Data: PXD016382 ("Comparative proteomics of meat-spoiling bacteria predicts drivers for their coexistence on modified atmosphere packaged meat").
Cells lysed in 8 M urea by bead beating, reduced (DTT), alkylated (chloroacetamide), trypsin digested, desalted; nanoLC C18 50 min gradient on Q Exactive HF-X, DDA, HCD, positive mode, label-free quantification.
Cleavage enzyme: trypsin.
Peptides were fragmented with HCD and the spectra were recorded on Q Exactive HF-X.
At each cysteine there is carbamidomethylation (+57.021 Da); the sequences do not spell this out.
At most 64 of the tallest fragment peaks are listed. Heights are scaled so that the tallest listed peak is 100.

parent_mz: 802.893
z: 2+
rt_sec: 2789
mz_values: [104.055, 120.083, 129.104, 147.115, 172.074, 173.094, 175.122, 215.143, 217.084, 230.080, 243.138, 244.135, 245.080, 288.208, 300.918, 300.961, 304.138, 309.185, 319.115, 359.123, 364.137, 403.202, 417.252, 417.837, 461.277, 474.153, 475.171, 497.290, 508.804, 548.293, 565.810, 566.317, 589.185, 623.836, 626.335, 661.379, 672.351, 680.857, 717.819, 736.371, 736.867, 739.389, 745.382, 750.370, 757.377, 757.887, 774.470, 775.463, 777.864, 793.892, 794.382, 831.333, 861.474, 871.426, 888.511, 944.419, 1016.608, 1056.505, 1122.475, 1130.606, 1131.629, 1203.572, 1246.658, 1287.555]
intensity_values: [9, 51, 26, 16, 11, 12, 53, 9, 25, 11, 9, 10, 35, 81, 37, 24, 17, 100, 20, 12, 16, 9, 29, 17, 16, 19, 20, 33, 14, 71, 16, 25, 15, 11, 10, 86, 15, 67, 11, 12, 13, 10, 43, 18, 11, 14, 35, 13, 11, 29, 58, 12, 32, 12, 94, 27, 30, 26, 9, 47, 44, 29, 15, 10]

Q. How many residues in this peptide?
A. Residue count: 13.

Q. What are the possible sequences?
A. DENDDKNIIMEIR 0.99

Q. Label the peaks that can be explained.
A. [(175.122, "y1"), (288.208, "y2"), (417.252, "y3"), (548.293, "y4"), (661.379, "y5"), (774.470, "y6"), (888.511, "y7"), (1016.608, "y8"), (508.804, "y8^2+"), (1131.629, "y9"), (566.317, "y9^2+"), (1246.658, "y10"), (623.836, "y10^2+"), (680.857, "y11^2+"), (745.382, "y12^2+"), (245.080, "b2"), (359.123, "b3"), (474.153, "b4"), (589.185, "b5"), (831.333, "b7"), (944.419, "b8"), (672.351, "y11-NH3^2+"), (736.371, "y12-H2O^2+"), (736.867, "y12-NH3^2+"), (217.084, "a2"), (793.892, "precursor-H2O^2+"), (794.382, "precursor-NH3^2+"), (215.143, "internal EI-CO"), (230.080, "internal ND"), (243.138, "internal EI"), (104.055, "immonium M")]
Another precursor seems to contribute: TAMVFGQMNEPPGAR (2+), giving b2 173.094, b3 304.138, y5 497.290, y6 626.335, y8 871.426, y10 1056.505, y11 1203.572